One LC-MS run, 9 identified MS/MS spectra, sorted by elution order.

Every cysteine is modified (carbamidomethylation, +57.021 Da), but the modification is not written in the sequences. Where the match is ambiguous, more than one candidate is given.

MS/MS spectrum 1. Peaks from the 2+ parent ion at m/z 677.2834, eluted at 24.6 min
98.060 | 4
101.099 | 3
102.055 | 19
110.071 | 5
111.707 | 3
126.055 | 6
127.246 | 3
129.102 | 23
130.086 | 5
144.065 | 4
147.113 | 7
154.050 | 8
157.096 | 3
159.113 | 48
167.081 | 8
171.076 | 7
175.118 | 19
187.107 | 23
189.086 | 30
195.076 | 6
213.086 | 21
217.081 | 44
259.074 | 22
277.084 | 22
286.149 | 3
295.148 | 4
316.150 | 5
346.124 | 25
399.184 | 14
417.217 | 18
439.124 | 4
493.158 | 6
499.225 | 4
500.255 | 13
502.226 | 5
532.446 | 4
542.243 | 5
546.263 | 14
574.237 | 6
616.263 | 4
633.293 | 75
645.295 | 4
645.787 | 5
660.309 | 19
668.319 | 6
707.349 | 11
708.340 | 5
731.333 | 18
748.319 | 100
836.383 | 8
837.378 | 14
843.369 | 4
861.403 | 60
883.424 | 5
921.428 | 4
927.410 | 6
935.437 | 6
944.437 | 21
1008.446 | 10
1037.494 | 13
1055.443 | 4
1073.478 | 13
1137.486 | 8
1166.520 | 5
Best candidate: SEEM[+15.9949]LDSENQR (99%)
Calculated monoisotopic mass: 1352.5514 Da; Backbone bonds with an ion: 8 of 10; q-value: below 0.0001; Protein's organism: Mytilus edulis
Matched peaks: 175.118 y1 | 417.217 y3 | 546.263 y4 | 633.293 y5 | 748.319 y6 | 861.403 y7 | 1008.446 y8 | 1137.486 y9 | 217.081 b2 | 346.124 b3 | 493.158 b4 | 286.149 y2-NH3 | 616.263 y5-NH3 | 944.437 y8-CH4SO | 1073.478 y9-CH4SO | 542.243 b5-CH4SO | 189.086 a2 | 259.074 internal EM[+15.9949]-H2O | 277.084 internal EM[+15.9949] | 316.150 internal LDS | 102.055 immonium E

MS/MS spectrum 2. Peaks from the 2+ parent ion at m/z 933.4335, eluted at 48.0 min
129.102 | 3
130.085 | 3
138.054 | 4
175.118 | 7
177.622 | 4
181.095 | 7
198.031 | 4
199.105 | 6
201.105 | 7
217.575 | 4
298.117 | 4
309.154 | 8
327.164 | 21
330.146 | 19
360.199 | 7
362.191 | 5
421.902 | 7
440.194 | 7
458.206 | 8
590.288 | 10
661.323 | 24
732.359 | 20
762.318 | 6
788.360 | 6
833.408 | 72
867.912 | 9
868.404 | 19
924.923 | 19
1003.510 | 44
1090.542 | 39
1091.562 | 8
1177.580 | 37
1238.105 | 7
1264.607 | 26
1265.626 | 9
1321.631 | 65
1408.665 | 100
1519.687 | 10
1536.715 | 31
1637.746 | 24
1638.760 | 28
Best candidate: MPTQSGSSSAVTAATENAR (99%)
Calculated monoisotopic mass: 1864.8585 Da; Backbone bonds with an ion: 15 of 18; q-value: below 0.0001
Matched peaks: 175.118 y1 | 360.199 y3 | 590.288 y5 | 661.323 y6 | 732.359 y7 | 833.408 y8 | 1003.510 y10 | 1090.542 y11 | 1177.580 y12 | 1264.607 y13 | 1321.631 y14 | 1408.665 y15 | 1536.715 y16 | 1637.746 y17 | 867.912 y18++ | 330.146 b3 | 458.206 b4 | 1519.687 y16-NH3 | 440.194 b4-H2O | 201.105 a2 | 924.923 precursor-NH3++ | 181.095 internal PT-H2O | 199.105 internal PT | 309.154 internal PTQ-H2O | 327.164 internal PTQ | 1638.760 y17 isotope

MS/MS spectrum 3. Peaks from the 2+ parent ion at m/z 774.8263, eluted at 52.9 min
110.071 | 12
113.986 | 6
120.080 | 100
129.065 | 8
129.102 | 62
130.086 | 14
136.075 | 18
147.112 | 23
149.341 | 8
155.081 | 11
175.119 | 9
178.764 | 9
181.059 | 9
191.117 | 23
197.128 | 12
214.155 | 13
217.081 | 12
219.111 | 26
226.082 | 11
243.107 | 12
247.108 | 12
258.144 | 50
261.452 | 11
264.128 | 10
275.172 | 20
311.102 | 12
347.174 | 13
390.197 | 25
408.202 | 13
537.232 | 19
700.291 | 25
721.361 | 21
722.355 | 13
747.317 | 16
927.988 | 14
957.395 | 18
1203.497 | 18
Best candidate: FAQNMEQYM[+15.9949]DQK (99%)
Calculated monoisotopic mass: 1547.6385 Da; Backbone bonds with an ion: 8 of 11; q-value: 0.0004; Protein's organism: Mytilus edulis
Matched peaks: 147.112 y1 | 275.172 y2 | 390.197 y3 | 537.232 y4 | 700.291 y5 | 957.395 y7 | 219.111 b2 | 347.174 b3 | 129.102 y1-H2O | 130.086 y1-NH3 | 258.144 y2-NH3 | 191.117 a2 | 243.107 internal QN | 120.080 immonium F | 136.075 immonium Y

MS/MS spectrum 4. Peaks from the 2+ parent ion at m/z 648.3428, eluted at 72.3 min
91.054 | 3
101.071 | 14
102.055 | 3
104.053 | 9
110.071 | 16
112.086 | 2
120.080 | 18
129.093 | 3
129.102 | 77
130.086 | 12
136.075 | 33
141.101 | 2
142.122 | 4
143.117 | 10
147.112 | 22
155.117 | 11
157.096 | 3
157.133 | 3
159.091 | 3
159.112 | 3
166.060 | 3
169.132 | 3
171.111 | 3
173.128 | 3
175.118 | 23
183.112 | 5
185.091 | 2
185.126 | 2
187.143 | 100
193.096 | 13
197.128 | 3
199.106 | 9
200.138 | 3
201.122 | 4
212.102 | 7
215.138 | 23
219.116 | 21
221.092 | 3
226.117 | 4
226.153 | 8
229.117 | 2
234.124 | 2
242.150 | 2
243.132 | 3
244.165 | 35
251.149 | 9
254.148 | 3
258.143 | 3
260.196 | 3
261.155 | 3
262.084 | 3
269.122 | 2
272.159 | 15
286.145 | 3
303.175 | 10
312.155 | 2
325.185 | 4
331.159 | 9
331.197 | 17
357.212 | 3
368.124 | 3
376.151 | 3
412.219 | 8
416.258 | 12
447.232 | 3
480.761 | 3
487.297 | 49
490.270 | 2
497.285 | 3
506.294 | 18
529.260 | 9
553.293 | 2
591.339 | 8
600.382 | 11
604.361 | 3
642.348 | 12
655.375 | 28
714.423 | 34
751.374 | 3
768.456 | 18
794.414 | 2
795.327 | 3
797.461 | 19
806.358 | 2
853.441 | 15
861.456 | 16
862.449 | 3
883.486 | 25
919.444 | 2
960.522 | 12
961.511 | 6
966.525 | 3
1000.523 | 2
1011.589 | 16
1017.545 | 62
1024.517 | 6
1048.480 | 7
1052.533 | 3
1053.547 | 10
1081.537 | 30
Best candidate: TLGYM[+15.9949]NIALQR (99%)
Calculated monoisotopic mass: 1294.6704 Da; Backbone bonds with an ion: 9 of 10; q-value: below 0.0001; Protein's organism: Mytilus edulis
Matched peaks: 175.118 y1 | 303.175 y2 | 416.258 y3 | 487.297 y4 | 600.382 y5 | 714.423 y6 | 861.456 y7 | 1024.517 y8 | 1081.537 y9 | 215.138 b2 | 272.159 b3 | 286.145 y2-NH3 | 797.461 y7-CH4SO | 960.522 y8-CH4SO | 1017.545 y9-CH4SO | 197.128 b2-H2O | 254.148 b3-H2O | 187.143 a2 | 244.165 a3 | 368.124 internal GYM[+15.9949] | 101.071 immonium Q | 104.053 immonium M | 112.086 immonium R-NH3 | 136.075 immonium Y
Likely co-fragmented peptide: DGIKDLPNISPK, 2+, precursor 648.86. Ions: 147.112 y1 | 331.197 y3 | 529.260 b5 | 655.375 y6 | 768.456 y7 | 853.441 b8 | 883.486 y8 | 966.525 b9 | 1053.547 b10

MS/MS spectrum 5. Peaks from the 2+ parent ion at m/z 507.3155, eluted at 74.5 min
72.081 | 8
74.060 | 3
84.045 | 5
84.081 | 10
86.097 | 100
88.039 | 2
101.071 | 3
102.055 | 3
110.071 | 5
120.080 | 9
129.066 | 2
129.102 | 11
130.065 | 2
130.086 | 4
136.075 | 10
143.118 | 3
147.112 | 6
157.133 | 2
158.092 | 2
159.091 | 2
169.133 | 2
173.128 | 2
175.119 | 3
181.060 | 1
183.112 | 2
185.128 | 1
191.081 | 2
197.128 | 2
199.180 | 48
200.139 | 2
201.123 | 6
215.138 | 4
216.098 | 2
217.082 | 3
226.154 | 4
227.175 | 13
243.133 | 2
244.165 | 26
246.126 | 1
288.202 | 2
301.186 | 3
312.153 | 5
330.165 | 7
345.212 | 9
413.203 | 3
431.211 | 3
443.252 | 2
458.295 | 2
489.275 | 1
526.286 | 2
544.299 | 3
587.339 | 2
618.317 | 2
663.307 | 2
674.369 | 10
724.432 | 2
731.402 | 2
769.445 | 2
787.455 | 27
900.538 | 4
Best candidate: IILSEITPK (99%)
Calculated monoisotopic mass: 1012.6168 Da; Backbone bonds with an ion: 8 of 8; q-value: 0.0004; Protein's organism: Mytilus edulis
Matched peaks: 147.112 y1 | 244.165 y2 | 345.212 y3 | 458.295 y4 | 587.339 y5 | 674.369 y6 | 787.455 y7 | 900.538 y8 | 227.175 b2 | 129.102 y1-H2O | 130.086 y1-NH3 | 226.154 y2-H2O | 769.445 y7-H2O | 199.180 a2 | 173.128 internal LS-CO | 183.112 internal LS-H2O | 197.128 internal IT-H2O | 201.123 internal LS | 215.138 internal IT | 217.082 internal SE | 243.133 internal EI | 312.153 internal LSE-H2O | 330.165 internal LSE | 431.211 internal SEIT | 443.252 internal ILSE | 74.060 immonium T | 84.045 immonium E-H2O | 84.081 immonium K-NH3 | 86.097 immonium L/I | 102.055 immonium E

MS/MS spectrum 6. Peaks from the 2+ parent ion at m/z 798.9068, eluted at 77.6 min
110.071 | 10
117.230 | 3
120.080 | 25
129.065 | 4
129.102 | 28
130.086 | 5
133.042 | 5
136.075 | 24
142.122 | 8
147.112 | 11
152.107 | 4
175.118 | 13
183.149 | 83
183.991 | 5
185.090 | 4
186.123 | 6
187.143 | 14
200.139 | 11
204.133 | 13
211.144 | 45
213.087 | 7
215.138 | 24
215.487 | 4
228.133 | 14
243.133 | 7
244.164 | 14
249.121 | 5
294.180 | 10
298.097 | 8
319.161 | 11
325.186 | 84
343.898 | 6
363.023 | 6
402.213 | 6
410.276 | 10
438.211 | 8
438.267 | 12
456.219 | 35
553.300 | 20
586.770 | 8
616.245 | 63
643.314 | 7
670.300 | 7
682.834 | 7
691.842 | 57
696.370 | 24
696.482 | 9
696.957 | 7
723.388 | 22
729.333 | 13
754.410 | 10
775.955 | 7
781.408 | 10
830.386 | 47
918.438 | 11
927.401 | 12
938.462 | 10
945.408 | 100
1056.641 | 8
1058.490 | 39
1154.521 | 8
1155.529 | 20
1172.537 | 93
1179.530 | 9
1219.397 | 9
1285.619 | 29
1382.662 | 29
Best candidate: LTPLNIDTICHDGK (99%)
Calculated monoisotopic mass: 1595.7977 Da; Backbone bonds with an ion: 12 of 13; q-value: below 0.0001
Matched peaks: 147.112 y1 | 204.133 y2 | 319.161 y3 | 456.219 y4 | 616.245 y5 | 729.333 y6 | 830.386 y7 | 945.408 y8 | 1058.490 y9 | 1172.537 y10 | 586.770 y10++ | 1285.619 y11 | 643.314 y11++ | 1382.662 y12 | 691.842 y12++ | 215.138 b2 | 129.102 y1-H2O | 130.086 y1-NH3 | 186.123 y2-H2O | 438.211 y4-H2O | 927.401 y8-H2O | 1154.521 y10-H2O | 682.834 y12-H2O++ | 294.180 b3-H2O | 187.143 a2 | 183.149 internal PL-CO | 200.139 internal LN-CO | 211.144 internal PL | 228.133 internal LN | 298.097 internal CH | 325.186 internal PLN | 438.267 internal PLNI | 553.300 internal PLNID | 110.071 immonium H | 133.042 immonium C(cam)

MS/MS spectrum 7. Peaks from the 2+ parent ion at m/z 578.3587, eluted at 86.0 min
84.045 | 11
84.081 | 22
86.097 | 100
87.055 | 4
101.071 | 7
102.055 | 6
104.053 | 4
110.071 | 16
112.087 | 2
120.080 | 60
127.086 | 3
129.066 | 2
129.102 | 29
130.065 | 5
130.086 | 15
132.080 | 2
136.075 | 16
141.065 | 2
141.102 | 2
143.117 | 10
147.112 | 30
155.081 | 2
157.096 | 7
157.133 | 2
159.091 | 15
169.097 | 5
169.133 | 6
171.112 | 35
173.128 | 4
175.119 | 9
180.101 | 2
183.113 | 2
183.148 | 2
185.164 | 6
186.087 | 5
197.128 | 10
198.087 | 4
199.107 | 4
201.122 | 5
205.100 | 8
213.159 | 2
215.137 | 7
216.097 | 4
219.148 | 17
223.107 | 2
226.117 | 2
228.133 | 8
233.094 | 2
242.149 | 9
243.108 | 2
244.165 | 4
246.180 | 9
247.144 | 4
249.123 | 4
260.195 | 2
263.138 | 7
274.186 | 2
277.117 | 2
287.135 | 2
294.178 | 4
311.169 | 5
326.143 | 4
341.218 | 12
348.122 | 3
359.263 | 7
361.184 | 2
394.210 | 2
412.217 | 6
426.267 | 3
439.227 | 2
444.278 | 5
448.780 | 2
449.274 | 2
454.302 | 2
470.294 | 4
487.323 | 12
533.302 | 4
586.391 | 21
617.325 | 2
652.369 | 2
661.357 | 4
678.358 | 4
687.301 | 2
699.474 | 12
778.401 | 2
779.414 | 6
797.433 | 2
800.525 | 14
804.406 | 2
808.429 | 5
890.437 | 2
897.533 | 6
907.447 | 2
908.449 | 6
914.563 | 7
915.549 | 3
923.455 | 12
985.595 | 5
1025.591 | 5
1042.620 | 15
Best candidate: LGANTLVQLVK (99%)
Calculated monoisotopic mass: 1154.7023 Da; Backbone bonds with an ion: 10 of 10; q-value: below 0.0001; Protein's organism: Mytilus edulis
Matched peaks: 147.112 y1 | 246.180 y2 | 359.263 y3 | 487.323 y4 | 586.391 y5 | 699.474 y6 | 800.525 y7 | 914.563 y8 | 985.595 y9 | 1042.620 y10 | 171.112 b2 | 242.149 b3 | 129.102 y1-H2O | 130.086 y1-NH3 | 470.294 y4-NH3 | 897.533 y8-NH3 | 448.780 y8-H2O++ | 449.274 y8-NH3++ | 1025.591 y10-NH3 | 439.227 b5-H2O | 652.369 b7-NH3 | 143.117 a2 | 129.066 internal GA | 185.164 internal LV-CO | 186.087 internal AN | 197.128 internal TL-H2O | 198.087 internal NT-H2O | 213.159 internal LV | 215.137 internal TL | 216.097 internal NT | 228.133 internal VQ | 243.108 internal GAN | 287.135 internal ANT | 341.218 internal LVQ | 454.302 internal LVQL | 84.045 immonium Q-NH3 | 84.081 immonium K-NH3 | 86.097 immonium L/I | 87.055 immonium N | 101.071 immonium Q

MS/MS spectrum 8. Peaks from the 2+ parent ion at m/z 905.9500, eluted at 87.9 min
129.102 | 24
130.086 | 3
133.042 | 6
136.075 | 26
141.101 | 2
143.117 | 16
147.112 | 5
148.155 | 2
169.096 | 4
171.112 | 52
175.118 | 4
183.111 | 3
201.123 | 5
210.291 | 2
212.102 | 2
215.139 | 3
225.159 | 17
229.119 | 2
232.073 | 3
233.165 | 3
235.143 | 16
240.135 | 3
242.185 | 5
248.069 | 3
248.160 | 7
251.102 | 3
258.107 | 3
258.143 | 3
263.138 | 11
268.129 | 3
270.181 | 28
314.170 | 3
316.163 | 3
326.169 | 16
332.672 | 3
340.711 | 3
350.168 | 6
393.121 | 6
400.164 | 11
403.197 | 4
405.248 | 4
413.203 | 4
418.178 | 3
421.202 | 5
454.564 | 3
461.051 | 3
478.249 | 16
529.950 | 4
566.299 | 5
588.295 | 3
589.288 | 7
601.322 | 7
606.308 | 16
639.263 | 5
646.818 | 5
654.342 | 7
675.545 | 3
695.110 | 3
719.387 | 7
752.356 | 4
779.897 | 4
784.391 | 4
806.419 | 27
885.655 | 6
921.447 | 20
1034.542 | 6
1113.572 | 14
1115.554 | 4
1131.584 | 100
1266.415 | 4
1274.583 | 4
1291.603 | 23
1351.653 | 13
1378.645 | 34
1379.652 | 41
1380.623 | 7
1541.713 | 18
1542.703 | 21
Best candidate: VAVYSCPLDSLQTETK (99%)
Calculated monoisotopic mass: 1809.8819 Da; Backbone bonds with an ion: 13 of 15; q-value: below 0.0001
Matched peaks: 147.112 y1 | 248.160 y2 | 478.249 y4 | 606.308 y5 | 719.387 y6 | 806.419 y7 | 921.447 y8 | 1034.542 y9 | 1131.584 y10 | 566.299 y10++ | 1291.603 y11 | 1378.645 y12 | 1541.713 y13 | 171.112 b2 | 270.181 b3 | 129.102 y1-H2O | 130.086 y1-NH3 | 588.295 y5-H2O | 589.288 y5-NH3 | 1113.572 y10-H2O | 1274.583 y11-NH3 | 143.117 a2 | 242.185 a3 | 183.111 internal SL-H2O | 201.123 internal SL | 229.119 internal LD | 235.143 internal VY-CO | 248.069 internal SC | 251.102 internal YS | 263.138 internal VY | 326.169 internal PLD | 350.168 internal VYS | 413.203 internal PLDS | 654.342 internal PLDSLQ | 133.042 immonium C(cam) | 136.075 immonium Y | 1379.652 y12 isotope | 1542.703 y13 isotope

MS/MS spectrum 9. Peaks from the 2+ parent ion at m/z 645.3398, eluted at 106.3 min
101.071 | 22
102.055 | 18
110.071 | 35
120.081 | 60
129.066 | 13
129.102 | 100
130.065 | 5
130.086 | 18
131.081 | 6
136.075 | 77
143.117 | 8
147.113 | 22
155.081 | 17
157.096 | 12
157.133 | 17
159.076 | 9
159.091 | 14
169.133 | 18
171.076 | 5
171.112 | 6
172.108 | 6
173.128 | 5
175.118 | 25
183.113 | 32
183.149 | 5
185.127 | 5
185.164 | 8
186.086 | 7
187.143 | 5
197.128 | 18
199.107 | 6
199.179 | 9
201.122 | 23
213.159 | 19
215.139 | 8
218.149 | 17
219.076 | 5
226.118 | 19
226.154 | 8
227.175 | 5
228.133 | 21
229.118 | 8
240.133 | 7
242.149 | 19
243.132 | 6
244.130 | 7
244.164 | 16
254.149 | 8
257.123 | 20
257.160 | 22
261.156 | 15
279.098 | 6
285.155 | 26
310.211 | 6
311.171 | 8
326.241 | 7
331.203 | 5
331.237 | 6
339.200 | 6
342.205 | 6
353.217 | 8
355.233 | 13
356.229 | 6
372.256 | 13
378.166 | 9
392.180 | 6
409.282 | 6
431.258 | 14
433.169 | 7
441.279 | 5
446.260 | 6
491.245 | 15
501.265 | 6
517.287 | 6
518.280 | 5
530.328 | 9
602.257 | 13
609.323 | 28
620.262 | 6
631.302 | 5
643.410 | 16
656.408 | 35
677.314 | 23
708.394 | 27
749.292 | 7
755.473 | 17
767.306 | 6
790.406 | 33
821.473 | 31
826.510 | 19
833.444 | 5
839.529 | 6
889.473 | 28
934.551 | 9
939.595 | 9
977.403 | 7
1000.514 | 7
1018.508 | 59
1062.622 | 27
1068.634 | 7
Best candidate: TGIEVLCWGVR (99%)
Calculated monoisotopic mass: 1288.6598 Da; Backbone bonds with an ion: 8 of 10; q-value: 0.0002; Protein's organism: Mytilus edulis
Matched peaks: 175.118 y1 | 331.203 y3 | 517.287 y4 | 677.314 y5 | 790.406 y6 | 889.473 y7 | 1018.508 y8 | 159.076 b2 | 257.160 y2-NH3 | 1000.514 y8-H2O | 254.149 b3-H2O | 131.081 a2 | 244.164 a3 | 102.055 immonium E | 159.091 immonium W

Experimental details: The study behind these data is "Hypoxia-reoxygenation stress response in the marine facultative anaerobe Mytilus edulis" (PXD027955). The sample was obtained from Mytilus edulis. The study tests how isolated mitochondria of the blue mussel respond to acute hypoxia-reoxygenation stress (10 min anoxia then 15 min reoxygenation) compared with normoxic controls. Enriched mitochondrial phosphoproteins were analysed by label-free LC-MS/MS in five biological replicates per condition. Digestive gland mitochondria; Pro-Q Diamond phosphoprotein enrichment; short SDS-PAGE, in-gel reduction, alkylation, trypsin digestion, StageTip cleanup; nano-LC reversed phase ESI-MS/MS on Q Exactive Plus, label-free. The sample: material: digestive gland mitochondria; extract: phosphoprotein enrichment; treatment: normoxic control. The proteins underwent trypsin digestion.